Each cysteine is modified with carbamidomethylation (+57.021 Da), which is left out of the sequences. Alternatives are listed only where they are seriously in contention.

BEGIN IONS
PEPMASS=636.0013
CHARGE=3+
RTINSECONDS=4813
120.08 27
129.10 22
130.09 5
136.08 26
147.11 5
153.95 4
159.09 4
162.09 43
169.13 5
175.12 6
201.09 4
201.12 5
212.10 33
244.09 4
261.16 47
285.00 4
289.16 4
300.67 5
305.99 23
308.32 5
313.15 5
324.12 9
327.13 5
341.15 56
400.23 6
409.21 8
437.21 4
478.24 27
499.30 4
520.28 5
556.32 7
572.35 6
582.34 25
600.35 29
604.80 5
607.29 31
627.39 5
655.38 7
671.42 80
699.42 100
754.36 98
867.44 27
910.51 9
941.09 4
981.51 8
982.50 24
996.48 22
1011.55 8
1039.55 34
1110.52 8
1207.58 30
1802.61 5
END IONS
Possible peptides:
* RVGSVTVPNEIFEAMTR - near certain, 99%
Chemical formula: C82H136N24O26S
Error: +2.2 ppm
Explained intensity: 74%
Bond coverage: 11 of 16
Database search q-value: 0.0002
Protein: tRNA 2-selenouridine synthase,selenophosphate-dependent Rhodanese-like domain protein (CD630_13250, Q18BI8)
Taxon: Clostridioides difficile
Neutral mass: 1904.982 Da
Order not shown by the fragments: R1-S4, A14-T16
Explained peaks: b7 699.42; y6 754.36; a7 671.42; internal PNE 341.15; internal IF 261.16; b10 1039.55; internal PN 212.10; y5 607.29; y10 1207.58; b6 600.35; immonium F 120.08; y7 867.44; y4 478.24; b6-H2O 582.34; y8 996.48; b9 910.51; y9 1110.52; y1 175.12; b4 400.23; a6 572.35; b10++ 520.28; internal VT 201.12; b6++ 300.67; b5 499.30; internal NE 244.09; internal EA 201.09

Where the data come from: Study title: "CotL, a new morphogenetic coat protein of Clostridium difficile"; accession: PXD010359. In terms of species, the sample is from Clostridioides difficile 630. Sample conditions: strain: 630; material: spores; extract: total spore proteins, urea 8 M. The peptides result from digestion with trypsin. Spectra were recorded on Q Exactive HF using HCD fragmentation.